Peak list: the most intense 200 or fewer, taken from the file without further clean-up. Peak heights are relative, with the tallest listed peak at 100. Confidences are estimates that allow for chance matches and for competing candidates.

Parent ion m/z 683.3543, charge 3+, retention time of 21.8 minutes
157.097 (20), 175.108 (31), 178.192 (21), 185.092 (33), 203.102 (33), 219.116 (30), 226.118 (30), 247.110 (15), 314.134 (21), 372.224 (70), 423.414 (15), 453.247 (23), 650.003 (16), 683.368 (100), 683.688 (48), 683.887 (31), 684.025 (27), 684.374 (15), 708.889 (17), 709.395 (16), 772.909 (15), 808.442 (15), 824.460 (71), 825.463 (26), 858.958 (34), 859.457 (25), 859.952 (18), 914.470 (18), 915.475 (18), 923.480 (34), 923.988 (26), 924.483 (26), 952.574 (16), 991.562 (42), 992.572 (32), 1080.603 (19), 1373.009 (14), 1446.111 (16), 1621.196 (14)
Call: TTETAQHAQGAKPQVQPQK - 0.99
Calculated mass: 2047.0447 Da
Precursor error: -1.8 ppm
Bonds covered: 8 of 18
Protein match: Ferrochelatase, mitochondrial (FECH, P22830)
Interpreted peaks: [(824.460, "y7"), (372.224, "y3"), (923.480, "y17++"), (858.958, "y16++"), (203.102, "b2"), (185.092, "b2-H2O"), (175.108, "a2"), (226.118, "int. PQ"), (825.463, "y7 13C"), (923.988, "y17++ 13C"), (924.483, "y17++ 13C2"), (859.457, "y16++ 13C"), (453.247, "int. PQVQ"), (314.134, "b3-H2O"), (1080.603, "y10"), (914.470, "y17-H2O++"), (859.952, "y16++ 13C2"), (708.889, "y13++"), (709.395, "y13++ 13C"), (808.442, "y15++"), (772.909, "y14++")]

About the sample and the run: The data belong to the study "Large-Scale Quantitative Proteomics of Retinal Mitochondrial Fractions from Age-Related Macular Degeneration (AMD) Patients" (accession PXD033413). Taxonomy: Homo sapiens. The sample: material: retinal pigment epithelium, organelle-enriched fraction; clinical group: early AMD (Minnesota Grading System stage 2). The protease used was trypsin. Which instrument? Orbitrap Fusion Lumos.